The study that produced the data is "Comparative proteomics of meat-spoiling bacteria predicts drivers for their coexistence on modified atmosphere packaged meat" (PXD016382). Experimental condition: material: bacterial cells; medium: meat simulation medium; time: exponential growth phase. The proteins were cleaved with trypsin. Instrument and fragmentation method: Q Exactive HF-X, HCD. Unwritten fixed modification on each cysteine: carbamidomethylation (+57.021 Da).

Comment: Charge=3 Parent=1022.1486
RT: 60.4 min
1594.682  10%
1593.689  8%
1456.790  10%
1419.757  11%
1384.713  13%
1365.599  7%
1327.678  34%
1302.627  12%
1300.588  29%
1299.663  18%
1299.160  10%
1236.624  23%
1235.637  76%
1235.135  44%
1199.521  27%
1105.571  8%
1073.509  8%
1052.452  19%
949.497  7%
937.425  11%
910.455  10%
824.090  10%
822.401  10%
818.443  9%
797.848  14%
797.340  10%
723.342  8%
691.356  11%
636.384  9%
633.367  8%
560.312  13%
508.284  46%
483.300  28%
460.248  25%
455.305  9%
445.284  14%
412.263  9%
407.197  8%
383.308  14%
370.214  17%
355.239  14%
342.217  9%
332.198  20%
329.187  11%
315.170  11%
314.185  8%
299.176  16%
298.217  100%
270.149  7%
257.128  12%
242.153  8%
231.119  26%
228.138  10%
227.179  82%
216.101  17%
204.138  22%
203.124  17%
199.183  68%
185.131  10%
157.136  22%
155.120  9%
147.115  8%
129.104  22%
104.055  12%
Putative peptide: YKDILNAMGNNMATNLTFDDMMDIQGK [confident]
Modified residues: none; Monoisotopic mass: 3063.3810 Da; Precursor error: +14.0 ppm; Backbone bonds with an ion: 15 of 26; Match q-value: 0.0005; Protein match: Polyisoprenyl-teichoic acid--peptidoglycan teichoic acid transferase TagU (tagU, A0AAW8R9A5); Observed mass: 3063.424 Da; Order taken from the database: Y1-D3, N6-A7, G9-L16
Explained peaks: 147.115 = y1; 204.138 = y2; 332.198 = y3; 445.284 = y4; 560.312 = y5; 691.356 = y6; 822.401 = y7; 937.425 = y8; 1052.452 = y9; 1199.521 = y10; 1300.588 = y11; 407.197 = b3; 633.367 = b5; 818.443 = b7; 949.497 = b8; 129.104 = y1-H2O; 314.185 = y3-H2O; 315.170 = y3-NH3; 104.055 = immonium M